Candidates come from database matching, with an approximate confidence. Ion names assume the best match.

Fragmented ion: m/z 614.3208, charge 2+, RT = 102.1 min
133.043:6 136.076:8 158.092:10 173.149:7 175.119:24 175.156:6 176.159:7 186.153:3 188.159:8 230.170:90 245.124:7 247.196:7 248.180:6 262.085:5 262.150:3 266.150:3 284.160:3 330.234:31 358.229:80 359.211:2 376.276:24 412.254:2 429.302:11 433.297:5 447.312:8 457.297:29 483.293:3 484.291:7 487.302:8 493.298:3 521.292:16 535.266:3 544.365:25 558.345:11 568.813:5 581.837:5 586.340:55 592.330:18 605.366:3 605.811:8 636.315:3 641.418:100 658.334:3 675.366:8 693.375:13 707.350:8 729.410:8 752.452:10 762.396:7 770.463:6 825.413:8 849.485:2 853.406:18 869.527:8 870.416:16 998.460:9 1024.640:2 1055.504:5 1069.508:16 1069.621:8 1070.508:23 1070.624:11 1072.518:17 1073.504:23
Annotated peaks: 133.04 [C(cam) immonium]; 136.08 [Y immonium]; 158.09 [y1-NH3]; 175.12 [y1]; 230.17 [intact tag]; 245.12 [y2-NH3]; 262.15 [y2]; 330.23 [a1]; 358.23 [b1]; 493.30 [a2]; 521.29 [b2]; 535.27 [y4]; 592.33 [b3]; 605.81 [prec-NH3++]; 636.32 [y5]; 675.37 [b4-H2O]; 693.38 [b4]; 707.35 [y6]; 825.41 [a5]; 853.41 [b5]; 870.42 [y7]
Likeliest peptide: [+229.1629]-QYATC[+57.0215]LSR
How sure: confident
Next best: n/a
Formula: C49[13C]4H87N14[15N]O16S
Calculated mass: 1226.6280 Da
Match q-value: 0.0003
Species: Homo sapiens
Observed mass: 1226.627 Da
Residues whose order the peaks leave open: none

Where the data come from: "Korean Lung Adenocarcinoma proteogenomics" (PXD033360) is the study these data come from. The sample was taken from Homo sapiens. Conditions of this sample: material: lung tissue; clinical group: never-smoker lung adenocarcinoma without EGFR or ALK alteration; extract: tryptic peptides, high-pH reversed-phase fraction, global proteome; fraction: 15. The digest was prepared with trypsin. Spectra were acquired by HCD fragmentation; the instrument was Q Exactive.